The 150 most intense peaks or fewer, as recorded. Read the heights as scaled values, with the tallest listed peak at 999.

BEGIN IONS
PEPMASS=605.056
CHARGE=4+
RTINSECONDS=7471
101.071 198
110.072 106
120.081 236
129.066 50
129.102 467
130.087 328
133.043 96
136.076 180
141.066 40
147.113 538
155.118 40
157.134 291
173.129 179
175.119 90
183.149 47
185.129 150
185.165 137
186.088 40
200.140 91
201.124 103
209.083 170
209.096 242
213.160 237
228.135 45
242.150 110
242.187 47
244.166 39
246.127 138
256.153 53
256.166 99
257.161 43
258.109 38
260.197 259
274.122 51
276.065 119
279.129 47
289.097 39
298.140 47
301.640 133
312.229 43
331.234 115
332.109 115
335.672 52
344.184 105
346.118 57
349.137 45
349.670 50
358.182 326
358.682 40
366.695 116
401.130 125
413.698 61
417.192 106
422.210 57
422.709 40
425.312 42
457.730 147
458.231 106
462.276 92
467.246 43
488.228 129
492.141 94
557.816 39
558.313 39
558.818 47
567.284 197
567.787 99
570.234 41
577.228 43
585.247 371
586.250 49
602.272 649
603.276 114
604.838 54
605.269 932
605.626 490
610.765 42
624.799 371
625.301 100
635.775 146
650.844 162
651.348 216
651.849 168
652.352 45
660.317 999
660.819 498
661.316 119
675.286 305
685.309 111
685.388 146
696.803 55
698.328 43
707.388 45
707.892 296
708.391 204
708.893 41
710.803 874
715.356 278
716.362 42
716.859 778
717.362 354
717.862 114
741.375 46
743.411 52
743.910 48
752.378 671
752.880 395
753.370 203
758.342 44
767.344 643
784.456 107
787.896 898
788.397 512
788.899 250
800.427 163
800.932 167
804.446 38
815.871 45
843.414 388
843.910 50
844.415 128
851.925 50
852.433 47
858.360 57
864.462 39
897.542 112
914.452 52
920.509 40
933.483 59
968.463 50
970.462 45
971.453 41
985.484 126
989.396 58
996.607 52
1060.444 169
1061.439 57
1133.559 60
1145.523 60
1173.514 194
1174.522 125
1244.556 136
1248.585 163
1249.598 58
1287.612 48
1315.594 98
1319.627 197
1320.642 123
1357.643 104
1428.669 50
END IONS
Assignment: KQC[Carbamidomethyl]ANLQAAIADAEQ[Deamidated]RGEMALK
Estimated probability: 0.99
Modified residues: carbamidomethylation on C3 and deamidation on Q15 | Molecular formula: C99H169N31O35S2 | Bonds covered: 17 of 21 | Residues the ladder does not order: K1-Q2, A13-E14, R16-E18
Peak labels:
147.113	y1
260.197	y2
331.234	y3
462.276	y4
804.446	y7
933.483	y8
467.246	y8++
1133.559	y10
567.284	y10++
1248.585	y11
624.799	y11++
1319.627	y12
660.317	y12++
716.859	y13++
752.378	y14++
787.896	y15++
851.925	y16++
257.161	b2
417.192	b3
488.228	b4
602.272	b5
301.640	b5++
715.356	b6
358.182	b6++
843.414	b7
422.210	b7++
914.452	b8
457.730	b8++
985.484	b9
129.102	y1-H2O
130.087	y1-NH3
242.187	y2-H2O
120.081	b2-H2O++
585.247	b5-NH3
698.328	b6-NH3
349.670	b6-NH3++
413.698	b7-NH3++
968.463	b9-NH3
157.134	internal AI-CO
185.129	internal AI
186.088	internal AN
200.140	internal NL-CO
228.135	internal NL
242.150	internal LQ
256.166	internal AAI
258.109	internal ADA
289.097	internal QC[Carbamidomethyl]
346.118	internal C[Carbamidomethyl]AN
101.071	immonium Q
133.043	immonium C(cam)
358.682	b6++ 13C
422.709	b7++ 13C
458.231	b8++ 13C
567.787	y10++ 13C
586.250	b5-NH3 13C
603.276	b5 13C
625.301	y11++ 13C
660.819	y12++ 13C
661.316	y12++ 13C2
716.362	b6 13C
717.362	y13++ 13C
717.862	y13++ 13C2
752.880	y14++ 13C
788.397	y15++ 13C
788.899	y15++ 13C2
844.415	b7 13C
852.433	y16++ 13C
1249.598	y11 13C
1320.642	y12 13C

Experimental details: Sample: Homo sapiens. Sample conditions: material: stimulated saliva; extract: LysC and trypsin digest; method: nano-LC C18 reversed phase, Q Exactive HF, top12 DDA HCD. Peptides were produced with trypsin as the protease. Fragmentation | HCD.